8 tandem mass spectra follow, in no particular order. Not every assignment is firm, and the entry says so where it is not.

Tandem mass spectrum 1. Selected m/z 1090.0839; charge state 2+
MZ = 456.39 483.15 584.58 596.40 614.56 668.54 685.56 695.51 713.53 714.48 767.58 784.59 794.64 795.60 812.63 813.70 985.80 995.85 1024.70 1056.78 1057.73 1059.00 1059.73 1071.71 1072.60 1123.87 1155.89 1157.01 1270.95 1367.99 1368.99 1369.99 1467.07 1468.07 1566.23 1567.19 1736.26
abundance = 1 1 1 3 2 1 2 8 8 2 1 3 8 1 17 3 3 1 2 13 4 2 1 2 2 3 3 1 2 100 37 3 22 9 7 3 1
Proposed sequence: EAGVSGLVVPDVPLEETQALR (confidence 0.90)
Modified residues: none
Stretches of unproven order: E1-L7, P10-D11, P13-R21
Matched peaks: 596.40 b7-H2O | 614.56 b7 | 695.51 b8-H2O | 713.53 b8 | 714.48 b8 isotope | 784.59 a9 | 794.64 b9-H2O | 795.60 b9-H2O isotope | 812.63 b9 | 813.70 b9 isotope | 1024.70 b11 | 1056.78 y9 | 1057.73 y9 isotope | 1123.87 b12 | 1155.89 y10 | 1157.01 y10 isotope | 1367.99 y12 | 1368.99 y12 isotope | 1467.07 y13 | 1468.07 y13 isotope | 1566.23 y14 | 1567.19 y14 isotope

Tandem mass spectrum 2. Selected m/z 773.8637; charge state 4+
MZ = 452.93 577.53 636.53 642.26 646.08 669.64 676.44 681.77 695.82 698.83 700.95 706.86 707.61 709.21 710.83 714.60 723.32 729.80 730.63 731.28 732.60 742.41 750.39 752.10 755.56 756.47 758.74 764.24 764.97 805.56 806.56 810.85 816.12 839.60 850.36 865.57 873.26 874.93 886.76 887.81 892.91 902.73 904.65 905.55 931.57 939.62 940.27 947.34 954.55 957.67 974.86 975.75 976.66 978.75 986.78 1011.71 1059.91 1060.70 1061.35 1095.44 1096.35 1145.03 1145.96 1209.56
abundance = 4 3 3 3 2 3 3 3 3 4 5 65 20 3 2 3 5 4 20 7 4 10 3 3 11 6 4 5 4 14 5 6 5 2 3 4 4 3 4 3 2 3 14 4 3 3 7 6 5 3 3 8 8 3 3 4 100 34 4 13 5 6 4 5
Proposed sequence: FEDGGAVEVAPEFDFSLEAVHSIAM(+15.99)SGHK (confidence 0.90)
Modified residues: oxidation on M25
Stretches of unproven order: F1-V7, P11-F13, D14-K29
Matched peaks: 676.44 b7 | 706.86 y19³⁺ | 730.63 y20³⁺ | 805.56 b8 | 806.56 b8 isotope | 873.26 y16²⁺ | 904.65 b9 | 905.55 b9 isotope | 975.75 b10 | 1059.91 y19²⁺ | 1095.44 y20²⁺

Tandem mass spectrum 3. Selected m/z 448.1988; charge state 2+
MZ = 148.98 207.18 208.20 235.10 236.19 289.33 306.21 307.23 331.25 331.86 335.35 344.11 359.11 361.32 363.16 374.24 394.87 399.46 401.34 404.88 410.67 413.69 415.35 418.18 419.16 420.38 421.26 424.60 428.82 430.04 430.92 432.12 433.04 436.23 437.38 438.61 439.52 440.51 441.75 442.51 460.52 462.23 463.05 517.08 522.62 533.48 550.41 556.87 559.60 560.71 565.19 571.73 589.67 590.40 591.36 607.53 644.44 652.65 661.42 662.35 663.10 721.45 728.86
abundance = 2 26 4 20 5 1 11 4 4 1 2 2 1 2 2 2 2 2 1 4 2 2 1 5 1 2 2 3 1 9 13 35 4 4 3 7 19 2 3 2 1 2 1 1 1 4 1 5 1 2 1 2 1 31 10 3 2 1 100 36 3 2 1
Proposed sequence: SFAGDENR (confidence 0.99)
Modified residues: none
Stretches of unproven order: E6-R8
Matched peaks: 207.18 a2 | 235.10 b2 | 306.21 b3 | 331.25 y6²⁺ | 404.88 y7²⁺ | 418.18 y3 | 419.16 y3 isotope | 439.52 p-H2O²⁺ | 533.48 y4 | 590.40 y5 | 591.36 y5 isotope | 661.42 y6 | 662.35 y6 isotope

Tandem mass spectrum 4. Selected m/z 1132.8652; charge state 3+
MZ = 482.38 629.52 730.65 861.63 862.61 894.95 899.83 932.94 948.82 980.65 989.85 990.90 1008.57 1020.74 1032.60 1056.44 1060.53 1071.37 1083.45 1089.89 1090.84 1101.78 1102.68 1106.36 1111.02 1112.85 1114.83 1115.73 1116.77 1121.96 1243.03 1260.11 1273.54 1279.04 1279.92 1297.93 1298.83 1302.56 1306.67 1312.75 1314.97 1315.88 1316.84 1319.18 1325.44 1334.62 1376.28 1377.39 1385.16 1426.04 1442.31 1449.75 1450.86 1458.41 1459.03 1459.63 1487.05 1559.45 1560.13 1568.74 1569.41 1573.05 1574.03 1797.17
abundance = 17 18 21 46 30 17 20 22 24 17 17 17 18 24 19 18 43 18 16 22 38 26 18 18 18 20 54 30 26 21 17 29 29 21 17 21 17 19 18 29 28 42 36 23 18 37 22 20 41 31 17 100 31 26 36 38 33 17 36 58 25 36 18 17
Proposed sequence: AALVADEIASHAEFFSFGTNDLTQMTFGYSR (confidence 0.90)
Modified residues: none
Stretches of unproven order: A1-E13, S16-G18, T19-L22, G28-R31
Matched peaks: 482.38 y4 | 629.52 y5 | 730.65 y6 | 861.63 y7 | 862.61 y7 isotope | 932.94 b18²⁺ | 989.85 y8 | 1090.84 y9 | 1279.04 b13 | 1279.92 b13 isotope | 1325.44 b25-H2O²⁺ | 1426.04 b14 | 1458.41 b27²⁺ | 1559.45 b29-H2O²⁺ | 1573.05 b15 | 1574.03 b15 isotope

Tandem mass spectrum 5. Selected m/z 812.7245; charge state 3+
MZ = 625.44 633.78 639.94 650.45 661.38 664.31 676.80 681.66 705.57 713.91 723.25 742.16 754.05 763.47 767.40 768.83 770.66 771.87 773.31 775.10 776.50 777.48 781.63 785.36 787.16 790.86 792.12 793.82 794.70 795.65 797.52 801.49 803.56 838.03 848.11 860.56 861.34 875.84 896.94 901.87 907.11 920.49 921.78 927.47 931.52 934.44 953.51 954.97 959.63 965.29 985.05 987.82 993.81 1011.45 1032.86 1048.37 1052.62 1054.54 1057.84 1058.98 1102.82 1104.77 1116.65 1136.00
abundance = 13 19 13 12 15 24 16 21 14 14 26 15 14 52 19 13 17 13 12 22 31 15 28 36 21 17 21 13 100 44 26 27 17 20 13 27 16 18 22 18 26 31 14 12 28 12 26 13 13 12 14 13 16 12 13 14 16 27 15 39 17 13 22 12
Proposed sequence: NYQNGWTQVNAGGWDVAEIVSK (confidence 0.60) / none of these (confidence 0.40)
Matched peaks: 763.47 b6 | 787.16 y15²⁺ | 860.56 y8 | 931.52 b17²⁺ | 1052.62 b19²⁺

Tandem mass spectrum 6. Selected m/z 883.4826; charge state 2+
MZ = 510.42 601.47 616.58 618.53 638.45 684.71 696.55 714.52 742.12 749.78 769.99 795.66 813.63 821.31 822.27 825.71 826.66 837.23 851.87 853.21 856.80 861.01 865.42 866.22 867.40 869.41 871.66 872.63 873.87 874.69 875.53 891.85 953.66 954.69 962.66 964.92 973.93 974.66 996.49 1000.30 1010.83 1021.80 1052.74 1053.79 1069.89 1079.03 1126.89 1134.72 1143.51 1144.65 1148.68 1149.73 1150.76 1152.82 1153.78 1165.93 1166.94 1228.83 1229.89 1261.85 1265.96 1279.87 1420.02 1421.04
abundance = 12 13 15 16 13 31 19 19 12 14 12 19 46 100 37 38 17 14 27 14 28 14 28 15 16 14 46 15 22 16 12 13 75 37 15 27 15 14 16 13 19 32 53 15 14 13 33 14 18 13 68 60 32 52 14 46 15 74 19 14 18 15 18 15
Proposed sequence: ATSDLLLVQSDLYTVK (confidence 0.99)
Modified residues: none
Stretches of unproven order: A1-L6, S10-L12, T14-K16
Matched peaks: 510.42 y4 | 601.47 b6 | 696.55 b7-H2O | 714.52 b7 | 795.66 b8-H2O | 813.63 b8 | 825.71 y7 | 826.66 y7 isotope | 953.66 y8 | 954.69 y8 isotope | 1052.74 y9 | 1053.79 y9 isotope | 1165.93 y10 | 1166.94 y10 isotope | 1261.85 y11-NH3 | 1420.02 b13 | 1421.04 b13 isotope

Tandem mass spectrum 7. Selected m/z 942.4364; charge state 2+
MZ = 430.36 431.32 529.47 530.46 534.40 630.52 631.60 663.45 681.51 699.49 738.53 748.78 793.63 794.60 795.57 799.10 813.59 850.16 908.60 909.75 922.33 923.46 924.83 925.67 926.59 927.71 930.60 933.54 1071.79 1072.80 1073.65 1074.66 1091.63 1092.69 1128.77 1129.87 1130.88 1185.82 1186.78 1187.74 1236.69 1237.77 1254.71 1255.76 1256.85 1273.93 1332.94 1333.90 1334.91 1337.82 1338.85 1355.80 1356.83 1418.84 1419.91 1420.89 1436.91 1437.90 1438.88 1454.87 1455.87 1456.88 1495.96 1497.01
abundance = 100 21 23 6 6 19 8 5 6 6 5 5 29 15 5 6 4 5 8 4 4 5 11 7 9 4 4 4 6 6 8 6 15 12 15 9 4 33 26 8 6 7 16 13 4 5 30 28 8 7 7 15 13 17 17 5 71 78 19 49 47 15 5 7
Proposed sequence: DATTYFGGMFYTVPTGR (confidence 0.99)
Modified residues: none
Stretches of unproven order: D1-T3, M9-F10, P14-R17
Matched peaks: 430.36 y4 | 431.32 y4 isotope | 529.47 y5 | 530.46 y5 isotope | 534.40 b5-H2O | 630.52 y6 | 631.60 y6 isotope | 681.51 b6-H2O | 699.49 b6 | 738.53 b7-H2O | 748.78 y13²⁺ | 793.63 y7 | 794.60 y7 isotope | 799.10 y14²⁺ | 813.59 b8 | 926.59 b9-H2O | 927.71 b9-H2O isotope | 933.54 p-H2O²⁺ | 1071.79 y9 | 1073.65 b10-H2O | 1074.66 b10-H2O isotope | 1091.63 b10 | 1092.69 b10 isotope | 1128.77 y10 | 1129.87 y10 isotope | 1185.82 y11 | 1186.78 y11 isotope | 1236.69 b11-H2O | 1254.71 b11 | 1255.76 b11 isotope | 1332.94 y12 | 1333.90 y12 isotope | 1337.82 b12-H2O | 1338.85 b12-H2O isotope | 1355.80 b12 | 1356.83 b12 isotope | 1454.87 b13 | 1455.87 b13 isotope | 1495.96 y13

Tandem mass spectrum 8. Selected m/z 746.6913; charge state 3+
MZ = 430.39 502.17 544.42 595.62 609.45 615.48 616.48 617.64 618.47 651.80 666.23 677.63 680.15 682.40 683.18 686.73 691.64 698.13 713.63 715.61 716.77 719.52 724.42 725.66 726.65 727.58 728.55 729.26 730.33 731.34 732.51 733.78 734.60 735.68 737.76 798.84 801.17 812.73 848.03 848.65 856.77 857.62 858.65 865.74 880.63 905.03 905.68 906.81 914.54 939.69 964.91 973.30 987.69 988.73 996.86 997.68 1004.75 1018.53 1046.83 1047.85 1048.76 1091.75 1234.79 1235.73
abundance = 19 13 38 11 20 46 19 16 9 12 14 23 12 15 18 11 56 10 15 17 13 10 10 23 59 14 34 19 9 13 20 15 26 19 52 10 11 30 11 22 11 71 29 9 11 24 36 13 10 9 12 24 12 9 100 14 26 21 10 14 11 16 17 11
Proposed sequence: FVDM(+15.99)ENKPAWFLEANPEGK (confidence 0.99)
Modified residues: oxidation on M4
Stretches of unproven order: F1-V2, D3-M4, N6-K7, P8-W10, L12-E13, P16-G18
Matched peaks: 430.39 y4 | 544.42 y5 | 615.48 y6 | 616.48 y6 isotope | 680.15 y12²⁺ | 691.64 b11²⁺ | 724.42 a6 | 801.17 y14²⁺ | 812.73 b13²⁺ | 848.03 b14²⁺ | 857.62 y8 | 858.65 y8 isotope | 865.74 y15²⁺ | 905.03 b15²⁺ | 996.86 y17²⁺ | 1046.83 b18²⁺ | 1234.79 b10 | 1235.73 b10 isotope

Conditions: The sample was obtained from Selaginella moellendorffii. The proteins were cleaved with trypsin. Instrument of acquisition: Orbitrap Fusion Lumos. Expect fragment mass errors of up to 0.5 m/z.